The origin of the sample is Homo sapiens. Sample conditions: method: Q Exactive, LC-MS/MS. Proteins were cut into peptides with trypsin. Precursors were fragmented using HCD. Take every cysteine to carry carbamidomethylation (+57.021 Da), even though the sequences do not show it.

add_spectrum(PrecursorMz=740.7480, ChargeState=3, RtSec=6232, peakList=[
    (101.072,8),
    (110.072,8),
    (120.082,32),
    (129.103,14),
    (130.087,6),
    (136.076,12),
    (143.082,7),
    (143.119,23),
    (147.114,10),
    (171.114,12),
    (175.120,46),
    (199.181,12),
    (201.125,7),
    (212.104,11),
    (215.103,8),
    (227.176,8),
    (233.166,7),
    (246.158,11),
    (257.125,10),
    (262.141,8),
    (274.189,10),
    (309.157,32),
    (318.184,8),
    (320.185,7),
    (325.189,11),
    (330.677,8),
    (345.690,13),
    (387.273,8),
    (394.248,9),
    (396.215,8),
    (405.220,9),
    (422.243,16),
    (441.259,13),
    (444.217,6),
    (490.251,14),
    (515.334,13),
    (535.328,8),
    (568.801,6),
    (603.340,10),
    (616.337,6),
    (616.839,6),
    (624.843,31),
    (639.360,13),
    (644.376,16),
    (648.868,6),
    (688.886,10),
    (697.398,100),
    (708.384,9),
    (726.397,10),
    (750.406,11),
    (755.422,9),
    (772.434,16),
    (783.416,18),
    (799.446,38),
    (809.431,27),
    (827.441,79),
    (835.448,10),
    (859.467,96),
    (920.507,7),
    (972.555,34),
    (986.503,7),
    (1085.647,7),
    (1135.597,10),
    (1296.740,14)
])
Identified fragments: y1 = 175.120, y2 = 274.189, y3 = 387.273, y4 = 515.334, y5 = 644.376, y6 = 772.434, y7 = 859.467, y8 = 972.555, y9 = 1085.647, y11 = 1296.740, y11^2 = 648.868, y12^2 = 697.398, b5 = 441.259, b7 = 639.360, b7^2 = 320.185, b8 = 726.397, b9 = 827.441, b12 = 1135.597, b13^2 = 624.843, y12-NH3^2 = 688.886, b8-H2O = 708.384, b9-H2O = 809.431, b9-H2O^2 = 405.220, a9 = 799.446, int GL-CO = 143.119, int GL = 171.114, int LI-CO = 199.181, int IS = 201.125, int PN = 212.104, int LI = 227.176, int PPN = 309.157, int PNL = 325.189, int PPNL = 422.243, int PPNLI = 535.328, imm(Q) = 101.072
Candidate sequences:
#1 RGLGGPTSTPPNLISQEQLVR, near certain
Mods: none | Elemental formula: C95H162N30O31 | Calculated monoisotopic mass: 2219.2022 Da | Bond coverage: 14 of 20 | Precursor neutral mass: 2219.222 Da | Residues the ladder does not order: R1-G5, P6-T7, P11-N12